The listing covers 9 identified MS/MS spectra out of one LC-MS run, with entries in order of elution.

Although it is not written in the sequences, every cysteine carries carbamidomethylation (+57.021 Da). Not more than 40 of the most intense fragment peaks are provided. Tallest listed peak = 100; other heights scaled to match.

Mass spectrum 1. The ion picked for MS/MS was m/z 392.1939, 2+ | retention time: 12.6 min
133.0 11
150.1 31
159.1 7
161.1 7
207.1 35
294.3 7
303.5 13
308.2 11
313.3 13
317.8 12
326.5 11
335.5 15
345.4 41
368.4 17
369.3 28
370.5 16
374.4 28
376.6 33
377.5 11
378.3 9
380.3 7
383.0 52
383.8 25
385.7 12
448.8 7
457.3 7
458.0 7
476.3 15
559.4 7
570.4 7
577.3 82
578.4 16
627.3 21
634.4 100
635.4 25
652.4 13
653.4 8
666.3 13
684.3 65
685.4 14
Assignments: y(1) +M 150.1 | y(2) +G 207.1 | y(3) +T 308.2 | y(5) +RY 627.3 | y(6) +G 684.3 | b(3) +VGR 313.3 | b(4) +Y 476.3 | b(5) +T 577.3 | b(6) +G 634.4 | b(6)²⁺ 317.8 | y(1)-NH3 133.0 | y(6)-H2O 666.3 | b(5)-H2O 559.4 | p-H2O²⁺ 383.0 | b(5) isotope 578.4 | b(6) isotope 635.4 | y(6) isotope 685.4
Putative peptide: VGRYTGM (0.99)
Bond coverage: 6 of 6
Specificity: one end was not made by the enzyme
Order taken from the database: none

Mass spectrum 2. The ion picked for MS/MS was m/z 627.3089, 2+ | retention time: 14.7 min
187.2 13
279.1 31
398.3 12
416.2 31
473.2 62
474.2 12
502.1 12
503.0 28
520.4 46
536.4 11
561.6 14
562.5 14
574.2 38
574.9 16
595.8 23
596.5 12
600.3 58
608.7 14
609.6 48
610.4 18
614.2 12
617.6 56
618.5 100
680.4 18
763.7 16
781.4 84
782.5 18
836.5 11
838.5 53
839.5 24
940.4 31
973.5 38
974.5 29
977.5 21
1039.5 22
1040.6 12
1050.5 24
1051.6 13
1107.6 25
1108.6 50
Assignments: y(4) 416.2 | y(5) +G 473.2 | y(6) +T 574.2 | y(9) +THQ 940.4 | y(10) +V 1039.5 | y(10)²⁺ 520.4 | b(6) 680.4 | b(7) +T 781.4 | b(8) +G 838.5 | b(10) +PD 1050.5 | b(11) +G 1107.6 | a(2) 187.2 | y(4)-H2O or b(4)-NH3 398.3 | p-H2O²⁺ 618.5 | y(5) isotope 474.2 | b(7) isotope 782.5 | y(10) isotope 1040.6 | b(10) isotope 1051.6
Putative peptide: TLVTHQTGPDGQ (0.99)
Bond coverage: 7 of 11
Specificity: one end was not made by the enzyme
Order taken from the database: T1-L2, T4-Q6, P9-D10

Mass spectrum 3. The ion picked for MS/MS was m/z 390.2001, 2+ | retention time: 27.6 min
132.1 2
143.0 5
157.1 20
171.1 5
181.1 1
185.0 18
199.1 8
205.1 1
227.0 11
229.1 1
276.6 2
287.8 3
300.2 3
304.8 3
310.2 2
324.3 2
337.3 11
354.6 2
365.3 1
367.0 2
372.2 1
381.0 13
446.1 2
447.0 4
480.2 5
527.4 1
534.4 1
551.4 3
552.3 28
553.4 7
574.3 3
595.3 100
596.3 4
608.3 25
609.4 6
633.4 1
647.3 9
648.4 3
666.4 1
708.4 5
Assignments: y(4) 480.2 | y(5) +D 595.3 | y(6) +L 708.4 | b(2) +AL 185.0 | b(3) +D 300.2 | a(2) 157.1 | p-H2O²⁺ 381.0 | y(5) isotope 596.3
Putative peptide: ALDDAFK (0.98)
Bond coverage: 3 of 6
Specificity: one end was not made by the enzyme
Order taken from the database: D4-K7

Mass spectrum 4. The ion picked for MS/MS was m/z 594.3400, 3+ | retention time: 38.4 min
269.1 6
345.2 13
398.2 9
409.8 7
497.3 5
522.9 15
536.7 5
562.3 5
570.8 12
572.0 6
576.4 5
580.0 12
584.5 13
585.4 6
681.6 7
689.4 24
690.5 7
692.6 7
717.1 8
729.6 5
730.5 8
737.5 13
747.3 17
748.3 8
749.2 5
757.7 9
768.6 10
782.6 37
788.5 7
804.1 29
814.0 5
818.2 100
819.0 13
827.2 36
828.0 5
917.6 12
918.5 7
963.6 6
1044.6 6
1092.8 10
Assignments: y(5) 576.4 | y(6) +L 689.4 | y(6)²⁺ 345.2 | y(9) +PEE 1044.6 | y(9)²⁺ 522.9 | y(13)²⁺ 757.7 | y(14)²⁺ +L 814.0 | y(15)³⁺ +G 562.3 | b(5)²⁺ 269.1 | b(7) +VT 737.5 | b(9) +PE 963.6 | b(10) +E 1092.8 | b(12)²⁺ +LR 681.6 | b(13)²⁺ +A 717.1 | b(14)²⁺ +M 782.6 | b(15)²⁺ +A 818.2 | y(6) isotope 690.5
Putative peptide: [+26.0157]-AGLIRVTPEELRAMAK (0.85) or other (0.15)
Bond coverage: 12 of 15
Order taken from the database: I4-R5, V6-T7, P8-E9

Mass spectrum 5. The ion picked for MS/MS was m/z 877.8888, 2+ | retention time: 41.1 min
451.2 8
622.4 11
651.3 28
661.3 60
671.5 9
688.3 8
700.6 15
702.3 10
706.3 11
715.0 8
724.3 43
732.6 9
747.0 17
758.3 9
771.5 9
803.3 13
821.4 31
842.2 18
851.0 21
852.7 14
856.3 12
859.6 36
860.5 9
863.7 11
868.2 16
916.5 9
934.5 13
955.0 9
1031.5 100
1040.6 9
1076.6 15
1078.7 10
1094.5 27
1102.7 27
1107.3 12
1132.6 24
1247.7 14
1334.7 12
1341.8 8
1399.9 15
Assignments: y(4) 451.2 | y(6) +PL 661.3 | y(9) +PLC 1031.5 | y(10) +T 1132.6 | y(11) +D 1247.7 | y(12) +S 1334.7 | y(14)²⁺ +AS 747.0 | b(7) 724.3 | b(10) +PLC 1094.5 | b(7)-H2O 706.3 | b(8)-H2O or y(7)-H2O 803.3 | y(7) or b(8) 821.4 | y(8)-H2O or b(9)-H2O 916.5 | y(8) or b(9) 934.5
Putative peptide: N[+0.9840]FASSDTPLCPLCGSK (0.98)
Bond coverage: 7 of 15
Order taken from the database: N1-F2, A3-S4, P8-C10, P11-L12, C13-K16

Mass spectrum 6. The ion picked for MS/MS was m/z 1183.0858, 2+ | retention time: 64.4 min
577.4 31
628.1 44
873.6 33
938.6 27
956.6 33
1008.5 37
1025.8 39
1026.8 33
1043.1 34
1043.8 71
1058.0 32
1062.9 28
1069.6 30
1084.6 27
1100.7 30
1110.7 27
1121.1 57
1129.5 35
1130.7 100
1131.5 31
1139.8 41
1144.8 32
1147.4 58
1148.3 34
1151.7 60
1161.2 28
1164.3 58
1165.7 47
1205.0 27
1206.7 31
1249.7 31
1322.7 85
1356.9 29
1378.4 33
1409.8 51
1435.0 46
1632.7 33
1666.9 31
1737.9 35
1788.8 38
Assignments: y(5) 577.4 | y(12) 1322.7 | y(13) +S 1409.8 | y(16) +QEA 1737.9 | b(6) 628.1 | b(9) +QEA 956.6 | b(10) +S 1043.8 | b(13) +PES 1356.9 | b(15) +FE 1632.7 | b(17) +GV 1788.8 | b(9)-H2O 938.6
Putative peptide: GQELTVQEASPESFEGVNIALF (0.90)
Bond coverage: 6 of 21
Specificity: one end was not made by the enzyme
Order taken from the database: G1-V6, Q7-A9, P11-S13, F14-E15, G16-V17, N18-F22

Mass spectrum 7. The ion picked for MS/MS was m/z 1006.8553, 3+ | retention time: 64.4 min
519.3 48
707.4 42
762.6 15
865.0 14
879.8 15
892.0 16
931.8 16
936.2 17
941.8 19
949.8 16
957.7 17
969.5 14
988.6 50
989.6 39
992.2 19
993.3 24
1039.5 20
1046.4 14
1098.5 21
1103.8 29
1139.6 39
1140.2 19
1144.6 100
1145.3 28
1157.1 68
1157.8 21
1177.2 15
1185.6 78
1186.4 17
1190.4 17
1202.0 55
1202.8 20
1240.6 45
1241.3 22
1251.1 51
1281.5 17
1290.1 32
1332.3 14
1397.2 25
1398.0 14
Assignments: y(4) 519.3 | y(6) +GM 707.4 | y(18)²⁺ 1046.4 | y(19)²⁺ +N 1103.8 | y(22)²⁺ +TTA 1240.6 | b(16)²⁺ 879.8 | b(17)²⁺ +L 936.2 | b(21)²⁺ 1157.1 | b(22)²⁺ +G 1185.6 | b(23)²⁺ +M 1251.1 | y(15)-H2O²⁺ 865.0 | y(23)²⁺ or b(24)-H2O²⁺ 1290.1
Putative peptide: DIVIVTTANTDEEARELLTQVGMPFQK (0.90)
Bond coverage: 8 of 26
Specificity: one end was not made by the enzyme
Order taken from the database: D1-V5, T6-A8, T10-E16, L18-V21, P24-K27

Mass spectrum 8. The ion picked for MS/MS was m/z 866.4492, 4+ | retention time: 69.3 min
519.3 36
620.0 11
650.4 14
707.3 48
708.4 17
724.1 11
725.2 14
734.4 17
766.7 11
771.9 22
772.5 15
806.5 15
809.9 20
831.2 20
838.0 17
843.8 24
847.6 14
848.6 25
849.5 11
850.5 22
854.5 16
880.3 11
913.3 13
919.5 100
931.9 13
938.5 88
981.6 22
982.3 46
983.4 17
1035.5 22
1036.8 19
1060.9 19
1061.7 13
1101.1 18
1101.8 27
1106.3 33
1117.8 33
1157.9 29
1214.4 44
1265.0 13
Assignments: y(4) 519.3 | y(5) +M 650.4 | y(6) +G 707.3 | y(7) +V 806.5 | y(9) +TQ 1035.5 | y(16)²⁺ 938.5 | b(20)²⁺ 1101.1 | b(21)²⁺ +L 1157.9 | b(22)²⁺ +L 1214.4 | b(25)³⁺ +TQV 919.5 | b(30)³⁺ 1106.3 | y(6) isotope 708.4
Putative peptide: VRGMDIVIVTTANTDEEARELLTQVGMPFQK picked at isotope +1 (0.85) or other (0.15)
Bond coverage: 9 of 30
Order taken from the database: V1-D15, E16-E20, T23-Q24, P28-Q30

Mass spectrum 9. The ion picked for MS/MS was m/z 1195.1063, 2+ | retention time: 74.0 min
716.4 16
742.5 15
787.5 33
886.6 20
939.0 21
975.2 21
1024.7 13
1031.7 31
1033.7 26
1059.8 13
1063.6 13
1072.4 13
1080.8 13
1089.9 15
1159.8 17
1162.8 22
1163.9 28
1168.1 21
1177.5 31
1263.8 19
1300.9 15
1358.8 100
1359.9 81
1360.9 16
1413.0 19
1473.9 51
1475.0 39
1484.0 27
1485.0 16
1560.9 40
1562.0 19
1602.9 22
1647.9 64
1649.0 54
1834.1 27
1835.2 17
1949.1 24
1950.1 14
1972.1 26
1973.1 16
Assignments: y(7) 716.4 | y(8) +A 787.5 | y(9) +V 886.6 | y(10) +F 1033.7 | y(11) +E 1162.8 | y(13) +PV 1358.8 | y(14) +D 1473.9 | y(15) +S 1560.9 | y(16) +S 1647.9 | y(17) +W 1834.1 | y(18) +N[+0.9840] 1949.1 | y(18)²⁺ 975.2 | y(19)²⁺ +V 1024.7 | b(6) 742.5 | b(9) +SSD 1031.7 | b(14) 1602.9 | b(18) 1972.1 | y(13) isotope 1359.9 | y(14) isotope 1475.0 | y(15) isotope 1562.0 | y(16) isotope 1649.0 | y(17) isotope 1835.2 | y(18) isotope 1950.1 | b(18) isotope 1973.1
Putative peptide: IDIVN[+0.9840]WSSDPVEFVANALSPSK (0.85) or other (0.15)
Bond coverage: 13 of 21
Order taken from the database: I1-I3, P10-V11, N16-L18, S19-K22

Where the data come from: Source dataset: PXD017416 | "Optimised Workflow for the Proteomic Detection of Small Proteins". Sampled organism(s): Bacillus subtilis subsp. subtilis str. 168. The sample: strain: 168 trp+; material: cells (intracellular proteins); extract: Lys-C digest; method: LTQ Orbitrap Elite, CID. These are CID spectra. MS2 resolution: low (0.5 m/z tolerance).